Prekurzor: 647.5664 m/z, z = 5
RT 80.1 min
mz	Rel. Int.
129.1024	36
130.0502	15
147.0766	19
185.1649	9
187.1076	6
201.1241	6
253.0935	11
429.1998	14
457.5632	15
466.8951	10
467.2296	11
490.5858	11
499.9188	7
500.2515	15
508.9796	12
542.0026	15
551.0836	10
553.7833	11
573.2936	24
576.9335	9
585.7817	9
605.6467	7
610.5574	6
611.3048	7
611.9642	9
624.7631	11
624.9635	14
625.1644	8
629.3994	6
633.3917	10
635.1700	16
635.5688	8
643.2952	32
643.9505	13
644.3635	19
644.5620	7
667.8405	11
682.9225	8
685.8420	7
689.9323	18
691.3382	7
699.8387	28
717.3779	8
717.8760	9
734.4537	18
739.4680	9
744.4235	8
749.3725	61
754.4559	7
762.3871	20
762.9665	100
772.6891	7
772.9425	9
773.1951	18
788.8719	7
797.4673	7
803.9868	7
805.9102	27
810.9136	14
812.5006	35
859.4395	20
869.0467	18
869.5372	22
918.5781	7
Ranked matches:
1. DAKM(+15.99)DKSQIHDIVLVGGSTRIPKVQKLLQ, probability 0.90
Mods: oxidation on M4
Theoretical neutral mass: 3232.7966 Da
Precursor mass error: -0.3 ppm
Explained intensity: 49%
Species: Trichoplusia ni
Stretches of unproven order: D1-H10, G17-V24, Q25-L28
Annotated peaks: {"130.0502": "y1-NH3+", "147.0766": "y1+", "253.0935": "int HD", "429.1998": "b11+++", "466.8951": "b12+++", "467.2296": "b12+++ iso1", "499.9188": "b13+++", "508.9796": "y14+++", "542.0026": "y15+++", "585.7817": "b10++", "629.3994": "y5+", "643.2952": "b11++", "699.8387": "b12++", "734.4537": "y13++", "749.3725": "b13++", "754.4559": "y14-NH3++", "762.9665": "y14++", "803.9868": "y15-NH3++", "805.9102": "b14++", "812.5006": "y15++", "869.0467": "y16++", "918.5781": "y17++"}

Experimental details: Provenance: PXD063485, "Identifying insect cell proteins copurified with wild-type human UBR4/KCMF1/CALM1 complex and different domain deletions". Material from Trichoplusia ni was analysed. Sample conditions: strain: High Five cells; material: purified recombinant human UBR4/KCMF1/CALM1 complex with copurified insect proteins; extract: HisTrap affinity and size-exclusion purification. Proteins were digested with Asp-N. Instrument: Orbitrap Exploris 480 (fragmentation by HCD).